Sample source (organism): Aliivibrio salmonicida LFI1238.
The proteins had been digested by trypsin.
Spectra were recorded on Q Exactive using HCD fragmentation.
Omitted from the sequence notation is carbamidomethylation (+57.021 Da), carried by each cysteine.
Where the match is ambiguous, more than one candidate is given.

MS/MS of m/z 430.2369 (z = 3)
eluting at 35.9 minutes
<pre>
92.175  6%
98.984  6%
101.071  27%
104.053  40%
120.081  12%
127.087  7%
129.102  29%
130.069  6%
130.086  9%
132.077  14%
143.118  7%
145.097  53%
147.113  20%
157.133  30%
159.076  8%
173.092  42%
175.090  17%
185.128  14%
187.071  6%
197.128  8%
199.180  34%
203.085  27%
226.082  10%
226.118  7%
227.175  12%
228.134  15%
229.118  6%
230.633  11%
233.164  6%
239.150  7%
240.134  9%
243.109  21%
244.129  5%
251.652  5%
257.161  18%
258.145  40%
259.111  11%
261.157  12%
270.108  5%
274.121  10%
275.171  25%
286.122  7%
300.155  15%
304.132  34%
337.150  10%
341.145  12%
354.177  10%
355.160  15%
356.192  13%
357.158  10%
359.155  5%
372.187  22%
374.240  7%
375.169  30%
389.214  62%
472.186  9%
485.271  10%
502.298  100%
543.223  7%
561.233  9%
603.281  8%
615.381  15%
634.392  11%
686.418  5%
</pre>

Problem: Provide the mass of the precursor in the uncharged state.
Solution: A neutral mass of 1287.689 Da follows from (m/z − 1.00728) × 3.

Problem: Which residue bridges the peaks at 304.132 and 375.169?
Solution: A residue mass of 71.037, that of alanine (A), matches the observed gap of 71.037.

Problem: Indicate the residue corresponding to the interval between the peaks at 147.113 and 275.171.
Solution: They sit 128.058 apart, and that matches glutamine (Q) (residue mass 128.059).

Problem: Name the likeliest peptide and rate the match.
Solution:
#1 TAMAIDAIINQK (prob. 0.99)

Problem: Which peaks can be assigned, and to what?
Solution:
502.298  y4
389.214  y3
145.097  a2
173.092  b2
258.145  y2-NH3
104.053  M immonium
304.132  b3
199.180  int(II-CO)
157.133  int(AI-CO)
375.169  b4
129.102  y1-H2O
101.071  Q immonium
203.085  int(AM)
275.171  y2
372.187  y3-NH3
243.109  int(NQ)
147.113  y1
257.161  y2-H2O
175.090  int(AM-CO)
228.134  int(IN)
615.381  y5
300.155  int(AID)
185.128  int(AI)
356.192  int(INQ)
227.175  int(II)
485.271  y4-NH3
357.158  b4-H2O
274.121  int(AMA)
130.086  y1-NH3
159.076  int(DA-CO)
603.281  b6
286.122  b3-H2O
229.118  int(ID)
187.071  int(DA)
686.418  y6
251.652  y4^2